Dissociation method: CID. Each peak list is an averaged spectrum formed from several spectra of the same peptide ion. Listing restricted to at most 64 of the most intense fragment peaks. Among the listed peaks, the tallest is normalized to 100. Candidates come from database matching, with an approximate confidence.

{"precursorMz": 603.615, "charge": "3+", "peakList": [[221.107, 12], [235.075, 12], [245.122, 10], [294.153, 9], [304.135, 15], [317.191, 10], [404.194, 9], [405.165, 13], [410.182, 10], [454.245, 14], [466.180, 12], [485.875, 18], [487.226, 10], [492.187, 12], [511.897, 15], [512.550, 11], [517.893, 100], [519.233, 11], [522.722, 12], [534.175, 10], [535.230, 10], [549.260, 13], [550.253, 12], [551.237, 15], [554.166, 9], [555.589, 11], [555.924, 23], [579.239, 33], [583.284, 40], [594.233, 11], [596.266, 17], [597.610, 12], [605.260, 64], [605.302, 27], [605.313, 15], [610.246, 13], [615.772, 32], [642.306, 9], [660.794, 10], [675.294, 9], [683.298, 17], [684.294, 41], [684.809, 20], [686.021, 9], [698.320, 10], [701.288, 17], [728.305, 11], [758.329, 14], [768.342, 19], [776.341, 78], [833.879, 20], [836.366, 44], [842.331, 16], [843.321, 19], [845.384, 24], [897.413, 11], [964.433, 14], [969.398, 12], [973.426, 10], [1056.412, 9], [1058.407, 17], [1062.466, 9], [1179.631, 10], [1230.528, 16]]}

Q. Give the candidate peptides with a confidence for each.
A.
1) GSLPSHGAEQFDEHAAR, 99%

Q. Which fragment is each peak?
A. y3 at 317.191, int. EQF at 405.165, y4 at 454.245, y8(2+) at 487.226, y14(3+) at 517.893, y15(3+) at 555.589, y15(3+)+i at 555.924, int. PSHGAE at 579.239, y5 at 583.284, precursor-H2O(3+) at 597.610, b12-NH3(2+) at 605.260, y11(2+) at 615.772, y12-H2O(2+) at 675.294, y12(2+) at 684.294, y6 at 698.320, y14(2+) at 776.341, b9 at 836.366, y7 at 845.384, b10 at 964.433, y8 at 973.426, y11 at 1230.528